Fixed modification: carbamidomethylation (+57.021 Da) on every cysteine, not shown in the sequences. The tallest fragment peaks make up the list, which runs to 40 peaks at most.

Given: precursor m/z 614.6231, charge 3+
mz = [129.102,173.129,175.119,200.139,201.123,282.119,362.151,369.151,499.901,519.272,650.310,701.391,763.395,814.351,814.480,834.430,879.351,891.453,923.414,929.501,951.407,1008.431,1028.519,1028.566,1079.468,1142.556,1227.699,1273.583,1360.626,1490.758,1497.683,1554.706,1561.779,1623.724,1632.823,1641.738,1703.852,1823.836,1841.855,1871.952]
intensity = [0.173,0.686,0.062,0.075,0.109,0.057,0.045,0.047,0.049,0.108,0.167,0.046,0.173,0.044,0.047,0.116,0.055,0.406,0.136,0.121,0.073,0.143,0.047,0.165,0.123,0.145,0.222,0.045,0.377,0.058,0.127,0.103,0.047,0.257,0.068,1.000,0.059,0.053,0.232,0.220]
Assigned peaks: {"y1+": 175.12, "y4+": 519.27, "y5+": 650.31, "y6+": 763.40, "y7+": 834.43, "y8+": 891.45, "y9+": 1028.52, "y11+": 1142.56, "y13+": 1360.63, "y14+": 1497.68, "y15+": 1554.71, "y16+": 1641.74, "b2+": 201.12, "b9+": 814.35, "b10+": 951.41, "b11+": 1008.43, "b12+": 1079.47, "y16-H2O+": 1623.72, "a2+": 173.13, "a10+": 923.41, "parent+": 1841.86, "internal-SGH": 282.12, "internal-SGHS": 369.15}
Plausible peptides:
  SISGHSMGGHGALMCALR	0.99
Modified residues: only the fixed ones | Calculated monoisotopic mass: 1840.8495 Da | Intensity explained: 75% | Bonds covered: 12 of 17 | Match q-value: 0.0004

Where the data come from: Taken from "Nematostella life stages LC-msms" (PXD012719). Biological source: Nematostella vectensis. The peptides result from digestion with trypsin. The mass spectrometer used for acquisition was Q Exactive. Processing: isotope clusters collapsed and converted to charge 1; other peaks left as measured.